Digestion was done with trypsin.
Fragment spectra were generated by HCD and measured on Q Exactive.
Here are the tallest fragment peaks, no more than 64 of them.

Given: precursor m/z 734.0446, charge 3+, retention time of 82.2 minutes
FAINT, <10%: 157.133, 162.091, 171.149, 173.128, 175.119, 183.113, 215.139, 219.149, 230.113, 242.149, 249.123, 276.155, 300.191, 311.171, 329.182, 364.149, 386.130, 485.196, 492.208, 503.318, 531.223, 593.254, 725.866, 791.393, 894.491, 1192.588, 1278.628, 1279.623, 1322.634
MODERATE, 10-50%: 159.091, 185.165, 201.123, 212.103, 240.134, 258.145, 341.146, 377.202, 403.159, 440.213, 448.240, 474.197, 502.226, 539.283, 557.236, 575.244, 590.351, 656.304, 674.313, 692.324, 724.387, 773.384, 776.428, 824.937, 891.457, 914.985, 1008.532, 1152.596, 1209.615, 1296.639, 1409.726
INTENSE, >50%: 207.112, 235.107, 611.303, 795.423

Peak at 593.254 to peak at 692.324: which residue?
The match is valine (V): gap 99.070, residue mass 99.068.

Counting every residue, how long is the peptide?
The peptide has 22 residues.

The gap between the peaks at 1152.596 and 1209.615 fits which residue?
Gap: 57.019 | Match: glycine (G) | Residue mass: 57.021

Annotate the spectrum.
y2 276.16; y3 377.20; y4 448.24; y5 611.30; y6 724.39; y7 795.42; y8 894.49; y9 1008.53; y11 1152.60; y12 1209.62; y13 1296.64; y14 1409.73; b2 235.11; b3 364.15; b5 492.21; b6 593.25; b7 692.32; b8 791.39; b13 1192.59; y2-H2O 258.15; y13-H2O 1278.63; y13-NH3 1279.62; b4-H2O 403.16; b5-H2O 474.20; b6-H2O 575.24; b7-H2O 674.31; b8-H2O 773.38; a2 207.11; int. TV-CO 173.13; int. TV-H2O 183.11; int. TV 201.12; int. GAT-H2O 212.10; int. GAT 230.11; int. TVV 300.19; int. GATV 329.18

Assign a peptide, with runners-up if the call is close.
SFEGATVVISGSGNVAIYATEK
Match confidence: secure

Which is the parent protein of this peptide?
Glutamate dehydrogenase (Cthe_0374, A3DCD3, Acetivibrio thermocellus), residues 227 to 248.

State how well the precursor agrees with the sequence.
Calculated m/z: 734.0426; error: +2.7 ppm.

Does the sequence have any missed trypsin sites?
There are none.